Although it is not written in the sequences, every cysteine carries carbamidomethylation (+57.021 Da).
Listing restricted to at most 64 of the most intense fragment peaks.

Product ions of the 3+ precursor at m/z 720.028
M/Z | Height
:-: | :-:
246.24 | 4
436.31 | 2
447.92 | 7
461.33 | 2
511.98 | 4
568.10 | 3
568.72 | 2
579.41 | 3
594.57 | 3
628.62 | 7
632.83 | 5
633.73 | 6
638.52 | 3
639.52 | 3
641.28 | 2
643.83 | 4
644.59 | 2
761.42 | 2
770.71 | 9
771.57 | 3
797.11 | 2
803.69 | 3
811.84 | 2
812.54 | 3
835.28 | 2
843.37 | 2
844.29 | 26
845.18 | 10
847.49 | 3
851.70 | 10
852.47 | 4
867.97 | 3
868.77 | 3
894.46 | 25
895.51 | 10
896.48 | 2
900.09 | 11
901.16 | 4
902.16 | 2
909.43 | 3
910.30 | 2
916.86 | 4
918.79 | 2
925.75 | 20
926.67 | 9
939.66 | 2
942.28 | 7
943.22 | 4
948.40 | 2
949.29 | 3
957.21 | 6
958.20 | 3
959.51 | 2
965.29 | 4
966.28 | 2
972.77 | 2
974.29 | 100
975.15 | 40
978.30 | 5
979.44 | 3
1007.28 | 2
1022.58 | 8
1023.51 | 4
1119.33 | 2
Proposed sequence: NPPYFEGM[Oxidation]ALKPEAVHDVK [confident]
Mods: oxidation on M8; Formula: C98H148N24O29S; Monoisotopic mass: 2157.0565 Da; Matched intensity: 47%; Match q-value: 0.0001; Protein match: Aconitate hydratase (acnA, Q6MIH9); Protein's organism: Bdellovibrio bacteriovorus; Order not shown by the fragments: N1-P2, E6-L10, P12-D17, V18-K19
Ions assigned:
m/z 974.29: y17 2+
m/z 844.29: y15 2+
m/z 894.46: y8
m/z 925.75: y16 2+
m/z 895.51: y8 isotope
m/z 770.71: y14 2+
m/z 957.21: b17 2+
m/z 246.24: y2
m/z 511.98: y9 2+
m/z 579.41: y5-H2O

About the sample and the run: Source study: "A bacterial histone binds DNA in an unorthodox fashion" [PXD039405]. Cleavage enzyme: trypsin. Fragmentation method: CID. Expect fragment mass errors of up to 0.5 m/z.